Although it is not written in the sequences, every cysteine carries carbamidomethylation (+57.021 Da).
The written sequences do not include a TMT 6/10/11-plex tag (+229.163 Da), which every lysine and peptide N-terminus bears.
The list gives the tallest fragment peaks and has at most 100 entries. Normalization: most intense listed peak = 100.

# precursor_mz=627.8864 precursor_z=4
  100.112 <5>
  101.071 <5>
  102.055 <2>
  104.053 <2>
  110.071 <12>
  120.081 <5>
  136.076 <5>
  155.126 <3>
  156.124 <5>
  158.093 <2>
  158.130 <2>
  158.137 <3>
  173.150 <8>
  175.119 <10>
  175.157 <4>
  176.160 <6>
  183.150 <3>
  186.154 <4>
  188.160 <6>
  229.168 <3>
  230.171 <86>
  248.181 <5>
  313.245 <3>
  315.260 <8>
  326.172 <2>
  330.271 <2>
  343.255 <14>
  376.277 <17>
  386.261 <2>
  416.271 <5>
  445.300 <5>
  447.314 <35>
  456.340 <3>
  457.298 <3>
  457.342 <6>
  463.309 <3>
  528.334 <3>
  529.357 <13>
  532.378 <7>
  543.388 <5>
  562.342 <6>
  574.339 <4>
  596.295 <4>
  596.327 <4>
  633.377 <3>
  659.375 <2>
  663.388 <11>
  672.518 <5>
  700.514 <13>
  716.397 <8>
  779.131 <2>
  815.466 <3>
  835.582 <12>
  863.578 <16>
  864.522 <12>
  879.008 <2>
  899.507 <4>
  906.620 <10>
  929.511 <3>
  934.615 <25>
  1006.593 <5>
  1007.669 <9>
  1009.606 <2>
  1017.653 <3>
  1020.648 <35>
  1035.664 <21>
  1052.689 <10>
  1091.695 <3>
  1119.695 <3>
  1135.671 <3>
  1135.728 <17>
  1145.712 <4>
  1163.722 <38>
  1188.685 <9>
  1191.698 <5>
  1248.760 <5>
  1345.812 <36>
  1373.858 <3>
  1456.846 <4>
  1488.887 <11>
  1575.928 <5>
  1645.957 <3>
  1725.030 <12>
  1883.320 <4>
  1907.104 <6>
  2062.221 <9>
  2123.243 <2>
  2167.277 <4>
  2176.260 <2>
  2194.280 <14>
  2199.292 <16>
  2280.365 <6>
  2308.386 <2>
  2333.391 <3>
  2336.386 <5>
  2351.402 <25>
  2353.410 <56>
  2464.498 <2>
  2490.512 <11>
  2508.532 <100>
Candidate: LKYATQPLDKTDAK, probability 0.99
Precursor mass error: +1.2 ppm
Intensity explained: 59%
Protein's organism: Homo sapiens
Residues the ladder does not order: none
Marked peaks: {"101.071": "imm Q", "136.076": "imm Y", "230.171": "tag ion", "315.260": "a1", "326.172": "int(PLD)", "343.255": "b1", "376.277": "y1", "447.314": "y2", "562.342": "y3", "574.339": "int(DKT)", "663.388": "y4", "672.518": "a2", "700.514": "b2", "835.582": "a3", "863.578": "b3", "899.507": "int(PLDKTD)", "906.620": "a4", "934.615": "b4", "1007.669": "a5", "1017.653": "b5-H2O", "1020.648": "y5", "1035.664": "b5", "1135.671": "y6", "1135.728": "a6", "1145.712": "b6-H2O", "1163.722": "b6", "1248.760": "y7", "1345.812": "y8", "1373.858": "b8", "1456.846": "y9-NH3", "1488.887": "b9", "1645.957": "y11", "2062.221": "b12", "2508.532": "parent"}

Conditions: The origin of the sample is Homo sapiens. Experimental condition: strain: iPSC line with NKX2-1 GFP and SFTPC tdTomato reporters; material: iPSC-derived alveolar epithelial type 2 cells; genotype: doxycycline-inducible KRAS G12D in AAVS1; extract: whole proteome; tmt mix: doxycycline vs vehicle. Digestion protease: trypsin. Mass spectrometer: Q Exactive HF-X. These are deconvoluted peaks, so an ion of higher charge, the precursor included, can appear at its 1+ m/z.